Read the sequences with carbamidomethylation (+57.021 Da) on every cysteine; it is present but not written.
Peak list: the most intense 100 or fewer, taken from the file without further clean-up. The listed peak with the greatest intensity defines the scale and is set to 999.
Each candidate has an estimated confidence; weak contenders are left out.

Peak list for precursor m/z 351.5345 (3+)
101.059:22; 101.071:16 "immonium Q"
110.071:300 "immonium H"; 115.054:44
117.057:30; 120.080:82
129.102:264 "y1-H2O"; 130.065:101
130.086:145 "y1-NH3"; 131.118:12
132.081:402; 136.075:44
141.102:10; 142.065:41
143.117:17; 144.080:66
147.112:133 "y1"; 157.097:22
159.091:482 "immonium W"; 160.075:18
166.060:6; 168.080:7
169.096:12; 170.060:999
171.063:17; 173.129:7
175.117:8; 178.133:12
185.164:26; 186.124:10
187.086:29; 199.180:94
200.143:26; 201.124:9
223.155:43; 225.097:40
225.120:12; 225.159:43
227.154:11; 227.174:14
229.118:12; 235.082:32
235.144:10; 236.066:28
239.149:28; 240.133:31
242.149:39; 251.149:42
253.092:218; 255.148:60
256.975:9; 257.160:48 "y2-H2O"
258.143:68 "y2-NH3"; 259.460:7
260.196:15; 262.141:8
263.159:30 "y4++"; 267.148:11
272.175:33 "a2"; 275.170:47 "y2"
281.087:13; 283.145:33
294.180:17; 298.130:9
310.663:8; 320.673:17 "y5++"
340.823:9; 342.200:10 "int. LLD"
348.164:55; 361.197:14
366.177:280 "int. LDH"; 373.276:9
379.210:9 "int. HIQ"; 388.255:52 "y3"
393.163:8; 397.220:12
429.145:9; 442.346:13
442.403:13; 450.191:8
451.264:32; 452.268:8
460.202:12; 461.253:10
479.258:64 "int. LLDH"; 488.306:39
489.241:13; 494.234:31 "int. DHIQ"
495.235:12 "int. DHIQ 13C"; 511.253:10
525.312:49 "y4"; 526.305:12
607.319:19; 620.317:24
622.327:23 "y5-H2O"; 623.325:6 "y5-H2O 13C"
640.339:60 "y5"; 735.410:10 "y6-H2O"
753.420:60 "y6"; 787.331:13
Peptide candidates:
* WLLDHIQK (0.99)
Mods: none
Molecular formula: C50H77N13O12
Calculated mass: 1051.5815 Da
Explained intensity: 41%
Bond coverage: 6 of 7
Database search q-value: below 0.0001
Protein match: EF-hand domain-containing protein (HMPREF9195_01865, A0AA87NL08)
Residues: 115-122
Stretches of unproven order: W1-L2

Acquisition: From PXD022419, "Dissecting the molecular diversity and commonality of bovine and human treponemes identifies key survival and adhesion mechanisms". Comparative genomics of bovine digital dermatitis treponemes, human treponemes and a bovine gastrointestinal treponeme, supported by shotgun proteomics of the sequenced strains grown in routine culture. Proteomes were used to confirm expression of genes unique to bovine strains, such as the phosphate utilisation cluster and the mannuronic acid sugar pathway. Conditions of this sample: material: cell pellet. Digest: trypsin. Instrument: Q Exactive.